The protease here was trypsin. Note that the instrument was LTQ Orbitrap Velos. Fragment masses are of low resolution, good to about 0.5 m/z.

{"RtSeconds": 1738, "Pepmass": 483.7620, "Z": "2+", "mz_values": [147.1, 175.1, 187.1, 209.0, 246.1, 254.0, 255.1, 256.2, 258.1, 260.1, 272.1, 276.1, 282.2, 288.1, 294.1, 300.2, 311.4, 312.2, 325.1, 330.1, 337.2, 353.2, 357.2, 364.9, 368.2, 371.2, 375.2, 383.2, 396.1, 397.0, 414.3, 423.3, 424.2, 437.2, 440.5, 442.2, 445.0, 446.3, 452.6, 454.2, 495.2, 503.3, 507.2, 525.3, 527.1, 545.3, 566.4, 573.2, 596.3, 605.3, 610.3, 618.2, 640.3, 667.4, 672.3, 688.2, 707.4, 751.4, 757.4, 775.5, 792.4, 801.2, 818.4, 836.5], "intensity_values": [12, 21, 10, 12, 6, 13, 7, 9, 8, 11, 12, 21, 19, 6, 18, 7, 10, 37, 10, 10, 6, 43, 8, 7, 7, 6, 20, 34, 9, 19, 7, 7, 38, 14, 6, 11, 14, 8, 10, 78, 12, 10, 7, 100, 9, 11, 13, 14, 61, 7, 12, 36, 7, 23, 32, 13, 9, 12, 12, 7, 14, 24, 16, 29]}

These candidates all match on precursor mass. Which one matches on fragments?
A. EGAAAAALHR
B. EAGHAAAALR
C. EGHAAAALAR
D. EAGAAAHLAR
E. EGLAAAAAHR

E, sequence EGLAAAAAHR. Matched b and y ions stand at 6 for A, 5 for B, 5 for C, 5 for D and 13 for E.

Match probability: 0.99
Assignments: 175.1: y1 | 187.1: b2 | 272.1: a3 | 282.2: b3-H2O | 294.1: y2-H2O | 300.2: b3 | 312.2: y2 | 353.2: b4-H2O | 371.2: b4 | 383.2: y3 | 414.3: a5 | 424.2: b5-H2O | 442.2: b5 | 454.2: y4 | 495.2: b6-H2O | 525.3: y5 | 596.3: y6 | 667.4: y7 | 792.4: b9